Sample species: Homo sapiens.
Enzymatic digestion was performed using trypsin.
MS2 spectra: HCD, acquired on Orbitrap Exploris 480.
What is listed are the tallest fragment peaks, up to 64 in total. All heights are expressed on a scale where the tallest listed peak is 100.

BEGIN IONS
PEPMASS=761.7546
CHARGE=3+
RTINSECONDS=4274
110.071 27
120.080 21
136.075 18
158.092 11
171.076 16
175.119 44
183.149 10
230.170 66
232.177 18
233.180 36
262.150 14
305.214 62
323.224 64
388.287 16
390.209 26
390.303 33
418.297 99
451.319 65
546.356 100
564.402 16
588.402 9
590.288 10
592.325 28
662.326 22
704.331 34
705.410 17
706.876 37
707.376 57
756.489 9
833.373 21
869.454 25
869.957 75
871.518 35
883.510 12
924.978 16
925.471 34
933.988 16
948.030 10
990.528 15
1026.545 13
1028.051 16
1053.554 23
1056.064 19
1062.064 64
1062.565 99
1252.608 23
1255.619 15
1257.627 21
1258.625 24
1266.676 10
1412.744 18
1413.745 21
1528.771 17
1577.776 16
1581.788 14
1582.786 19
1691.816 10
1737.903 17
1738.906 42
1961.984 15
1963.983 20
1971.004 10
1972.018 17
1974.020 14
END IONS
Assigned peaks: 175.12 y1 +R, 262.15 y2 +S, 390.21 y3 +Q, 590.29 y5 +AE, 704.33 y6 +N, 833.37 y7 +E, 1412.74 y9 +FK[TMTpro], 706.88 y9++, 1737.90 y12 +PLD, 869.45 y12++, 418.30 b1 +[TMTpro]-L, 546.36 b2 +Q, 756.49 b4 +PL, 871.52 b5 +D, 158.09 y1-NH3, 924.98 y13-NH3++, 390.30 a1, 120.08 immonium F, 305.21 intact tag, 707.38 y9++ 13C, 925.47 y13-NH3++ 13C, 1413.75 y9 13C
Rank 1: [TMTpro]-LQPLDFK[TMTpro]ENAEQSR (0.99)
Molecular formula: C88[13C]14H165N23[15N]4O31
Precursor mass error: -4.2 ppm
Cleavages seen: 10 of 13
Protein: Antithrombin-III (SERPINC1, P01008)